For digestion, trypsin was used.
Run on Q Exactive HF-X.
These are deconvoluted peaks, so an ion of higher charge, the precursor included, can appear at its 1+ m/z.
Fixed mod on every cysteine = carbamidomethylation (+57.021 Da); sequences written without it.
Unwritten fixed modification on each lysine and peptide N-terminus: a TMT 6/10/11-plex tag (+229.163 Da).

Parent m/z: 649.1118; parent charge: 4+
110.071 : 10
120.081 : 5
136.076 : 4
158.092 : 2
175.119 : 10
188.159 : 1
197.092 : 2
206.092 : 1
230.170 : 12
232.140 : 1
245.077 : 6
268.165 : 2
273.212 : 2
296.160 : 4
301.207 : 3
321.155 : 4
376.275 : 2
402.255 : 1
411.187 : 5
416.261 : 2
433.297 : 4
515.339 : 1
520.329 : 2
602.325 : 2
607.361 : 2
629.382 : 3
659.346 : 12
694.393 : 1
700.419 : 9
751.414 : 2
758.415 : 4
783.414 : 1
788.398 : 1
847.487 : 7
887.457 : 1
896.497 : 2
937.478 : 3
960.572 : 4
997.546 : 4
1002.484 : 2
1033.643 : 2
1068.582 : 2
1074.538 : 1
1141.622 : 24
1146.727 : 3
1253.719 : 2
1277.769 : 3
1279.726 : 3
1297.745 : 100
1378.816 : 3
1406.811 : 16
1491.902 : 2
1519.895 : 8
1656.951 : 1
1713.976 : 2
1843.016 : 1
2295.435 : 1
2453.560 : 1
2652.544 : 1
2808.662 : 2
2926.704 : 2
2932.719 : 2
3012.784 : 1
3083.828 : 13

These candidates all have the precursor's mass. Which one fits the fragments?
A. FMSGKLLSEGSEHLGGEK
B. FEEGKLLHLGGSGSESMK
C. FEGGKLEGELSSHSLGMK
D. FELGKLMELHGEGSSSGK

Option D.

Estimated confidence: high
Annotated peaks: H immonium at 110.071, F immonium at 120.081, tag ion at 230.170, y1 at 376.275, y2 at 433.297, y3 at 520.329, y4 at 607.361, y5 at 694.393, y6 at 751.414, y8 at 937.478, b5 at 1033.643, y9 at 1074.538, b6 at 1146.727, b7 at 1277.769, a8 at 1378.816, b8 at 1406.811, a9 at 1491.902, b9 at 1519.895, b10 at 1656.951, b11 at 1713.976, b12 at 1843.016